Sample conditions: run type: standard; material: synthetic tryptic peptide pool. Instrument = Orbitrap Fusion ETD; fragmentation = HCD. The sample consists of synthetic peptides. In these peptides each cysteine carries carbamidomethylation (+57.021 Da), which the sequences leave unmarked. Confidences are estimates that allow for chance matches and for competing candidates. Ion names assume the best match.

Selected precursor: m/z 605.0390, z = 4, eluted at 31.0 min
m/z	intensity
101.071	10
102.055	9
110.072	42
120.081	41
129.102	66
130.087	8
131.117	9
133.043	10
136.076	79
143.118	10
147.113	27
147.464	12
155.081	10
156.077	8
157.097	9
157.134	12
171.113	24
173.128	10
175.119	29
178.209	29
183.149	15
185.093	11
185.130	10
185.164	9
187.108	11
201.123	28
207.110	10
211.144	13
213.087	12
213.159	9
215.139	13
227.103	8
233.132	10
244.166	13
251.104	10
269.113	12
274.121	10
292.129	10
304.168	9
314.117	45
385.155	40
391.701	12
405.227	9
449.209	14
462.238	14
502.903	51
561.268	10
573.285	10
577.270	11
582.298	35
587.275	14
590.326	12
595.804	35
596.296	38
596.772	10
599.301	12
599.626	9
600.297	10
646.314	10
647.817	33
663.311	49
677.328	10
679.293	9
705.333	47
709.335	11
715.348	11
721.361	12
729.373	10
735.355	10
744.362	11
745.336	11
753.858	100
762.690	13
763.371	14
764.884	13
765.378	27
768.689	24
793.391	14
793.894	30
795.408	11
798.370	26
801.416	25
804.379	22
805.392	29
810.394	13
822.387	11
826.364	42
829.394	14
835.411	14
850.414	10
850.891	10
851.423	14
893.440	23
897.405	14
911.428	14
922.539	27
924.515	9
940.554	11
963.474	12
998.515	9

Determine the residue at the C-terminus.
It is arginine (R).

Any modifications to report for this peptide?
No, none to report.

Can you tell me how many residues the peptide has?
21 residues long.

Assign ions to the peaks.
175.119 -> y1 +R | 304.168 -> y2 +E | 462.238 -> y4 +GT | 590.326 -> y5 +K | 721.361 -> y6 +M | 835.411 -> y7 +N | 963.474 -> y8 +Q | 582.298 -> y10²⁺ +SL | 647.817 -> y11²⁺ +M | 705.333 -> y12²⁺ +D | 753.858 -> y13²⁺ +P | 502.903 -> y13³⁺ | 804.379 -> y14²⁺ +T | 715.348 -> y19³⁺ | 768.689 -> y20³⁺ +C | 274.121 -> b2 +LC | 810.394 -> b7 | 911.428 -> b8 +T | 745.336 -> y13-NH3²⁺ | 679.293 -> b6-H2O | 893.440 -> b8-H2O | 101.071 -> Imm-Q | 102.055 -> Imm-E | 110.072 -> Imm-H | 133.043 -> Imm-C(cam)

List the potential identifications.
LCANHTITPDMSLQNMKGTER, probability 99%

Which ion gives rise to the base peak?
The peak at m/z 753.858 is assigned to y13²⁺, which represents the last 13 residues (PDMSLQNMKGTER), charge 2+.